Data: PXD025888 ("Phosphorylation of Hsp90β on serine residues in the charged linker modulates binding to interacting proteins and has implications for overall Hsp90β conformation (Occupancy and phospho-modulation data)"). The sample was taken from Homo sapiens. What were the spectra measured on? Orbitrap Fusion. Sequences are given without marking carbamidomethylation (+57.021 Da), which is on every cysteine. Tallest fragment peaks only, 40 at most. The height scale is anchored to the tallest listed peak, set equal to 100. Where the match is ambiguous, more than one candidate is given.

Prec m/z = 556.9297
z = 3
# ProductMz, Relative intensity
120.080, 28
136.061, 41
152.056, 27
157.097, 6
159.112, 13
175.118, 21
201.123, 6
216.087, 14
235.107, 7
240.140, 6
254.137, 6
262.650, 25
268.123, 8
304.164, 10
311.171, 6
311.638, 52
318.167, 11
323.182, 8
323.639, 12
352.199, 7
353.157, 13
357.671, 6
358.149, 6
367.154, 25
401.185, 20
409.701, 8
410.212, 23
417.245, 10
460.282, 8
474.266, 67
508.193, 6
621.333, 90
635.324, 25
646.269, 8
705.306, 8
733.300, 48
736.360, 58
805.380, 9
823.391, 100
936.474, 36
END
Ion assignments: 175.118 y1 +R; 304.164 y2 +E; 417.245 y3 +L; 474.266 y4 +G; 621.333 y5 +F; 311.171 y5(2+); 736.360 y6 +D; 823.391 y7 +S; 936.474 y8 +L; 508.193 b4; 733.300 b6 +PQ; 367.154 b6(2+); 805.380 y7-H2O; 323.182 b3-H3PO4; 410.212 b4-H3PO4; 254.137 b5-H3PO4(2+); 635.324 b6-H3PO4; 318.167 b6-H3PO4(2+); 358.149 b6-H2O(2+); 705.306 a6; 201.123 internal LS; 120.080 immonium F
Top candidate: S[Phospho]PRSPQLSDFGLER
ID confidence: 55%
Lower-ranked matches: SPRS[Phospho]PQLSDFGLER, 45%
The fragments leave the site open.
Protein's organism: Homo sapiens